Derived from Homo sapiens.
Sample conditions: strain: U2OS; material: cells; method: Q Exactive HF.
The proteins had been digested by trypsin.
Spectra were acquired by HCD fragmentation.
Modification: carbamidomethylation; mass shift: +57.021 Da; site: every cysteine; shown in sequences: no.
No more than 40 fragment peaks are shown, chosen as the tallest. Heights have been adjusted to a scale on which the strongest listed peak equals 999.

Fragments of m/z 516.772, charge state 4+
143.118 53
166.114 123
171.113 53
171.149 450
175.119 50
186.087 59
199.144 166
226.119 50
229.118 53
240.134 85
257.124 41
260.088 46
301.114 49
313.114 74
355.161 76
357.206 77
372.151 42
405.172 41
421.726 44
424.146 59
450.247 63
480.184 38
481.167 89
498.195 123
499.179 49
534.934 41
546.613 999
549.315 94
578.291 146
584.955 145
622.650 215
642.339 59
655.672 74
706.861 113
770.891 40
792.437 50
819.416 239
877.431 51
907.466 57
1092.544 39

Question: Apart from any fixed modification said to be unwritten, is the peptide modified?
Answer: Nope.

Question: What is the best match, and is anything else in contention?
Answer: VVIDPQEKPSEEPLGDRR [high]

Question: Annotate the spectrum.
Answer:
143.118 internal LG-CO
166.114 y(2)^2
171.113 internal LG
171.149 a(2)
175.119 y(1)
199.144 b(2)
226.119 internal PQ
229.118 internal ID
355.161 internal PQE
357.206 y(6)^2
421.726 y(7)^2
546.613 y(14)^3
578.291 y(10)^2
584.955 y(15)^3
622.650 y(16)^3
642.339 y(11)^2
655.672 y(17)^3
706.861 y(12)^2
770.891 y(13)^2
819.416 y(14)^2